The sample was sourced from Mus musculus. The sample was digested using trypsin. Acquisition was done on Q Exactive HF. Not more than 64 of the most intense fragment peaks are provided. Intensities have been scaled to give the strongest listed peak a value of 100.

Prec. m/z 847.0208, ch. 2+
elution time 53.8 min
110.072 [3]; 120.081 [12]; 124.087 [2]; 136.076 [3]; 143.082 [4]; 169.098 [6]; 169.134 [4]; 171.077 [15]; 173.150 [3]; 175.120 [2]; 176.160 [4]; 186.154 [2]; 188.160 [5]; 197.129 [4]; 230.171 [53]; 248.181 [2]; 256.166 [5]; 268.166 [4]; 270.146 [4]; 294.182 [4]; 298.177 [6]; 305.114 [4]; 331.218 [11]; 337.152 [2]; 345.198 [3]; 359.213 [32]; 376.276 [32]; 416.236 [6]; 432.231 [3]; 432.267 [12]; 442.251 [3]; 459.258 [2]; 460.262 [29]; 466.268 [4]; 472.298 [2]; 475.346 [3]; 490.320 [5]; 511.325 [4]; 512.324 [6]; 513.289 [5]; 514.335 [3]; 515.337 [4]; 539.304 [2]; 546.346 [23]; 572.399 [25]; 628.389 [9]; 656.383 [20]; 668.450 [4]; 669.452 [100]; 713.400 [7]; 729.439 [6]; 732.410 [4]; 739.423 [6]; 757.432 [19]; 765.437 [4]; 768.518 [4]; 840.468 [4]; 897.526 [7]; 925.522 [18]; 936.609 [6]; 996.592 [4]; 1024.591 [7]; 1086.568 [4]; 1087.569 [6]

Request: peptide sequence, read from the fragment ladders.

Neutral mass 1692.027 Da (precursor m/z 847.0208, 2+).

y fragments, read from the C-terminus, starting with one water and one proton (19.018):
y1 376.276: +357.258 = K(+229.16)
y2 475.346: +99.070 = V
y3 572.399: +97.053 = P
y4 669.452: +97.053 = P
y5 768.518: +99.066 = V
y7 936.609: +168.091 = a mass that would fit A + P
From the last y ion to the whole peptide (MH+): 756.43 = a gap, left open

b-ion series, N-terminus onward, starting at 1.007 (a proton):
b1 359.213: +358.206 = E with the terminal +229.16
b2 460.262: +101.049 = T
b4 656.383: +196.121 = a mass that would fit P + V
b5 757.432: +101.049 = T
b7 925.522: +168.090 = a mass that would fit A + P
b8 1024.591: +99.069 = V

Result: (+229.16)-ET[196.121]T[168.090]VPPVK(+229.16), incomplete where a mass is shown.

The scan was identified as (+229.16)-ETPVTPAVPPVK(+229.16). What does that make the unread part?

PV weighs 196.121, for the gap of 196.121.
PA weighs 168.090, for the gap of 168.090.
Total: 1692.023 Da calculated, 1692.027 Da from the precursor.

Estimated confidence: 99%
Annotated peaks: 376.276 is y1 | 475.346 is y2 | 572.399 is y3 | 669.452 is y4 | 768.518 is y5 | 936.609 is y7 | 359.213 is b1 | 460.262 is b2 | 656.383 is b4 | 757.432 is b5 | 925.522 is b7 | 1024.591 is b8 | 442.251 is b2-18 | 539.304 is b3-18 | 739.423 is b5-18 | 331.218 is a1 | 432.267 is a2 | 628.389 is a4 | 729.439 is a5 | 897.526 is a7 | 996.592 is a8 | 169.098 is internal PA | 169.134 is internal PV-28 | 197.129 is internal PV | 268.166 is internal PAV | 270.146 is internal TPA | 294.182 is internal VPP | 298.177 is internal TPV | 466.268 is internal PVTPA | 230.171 is whole tag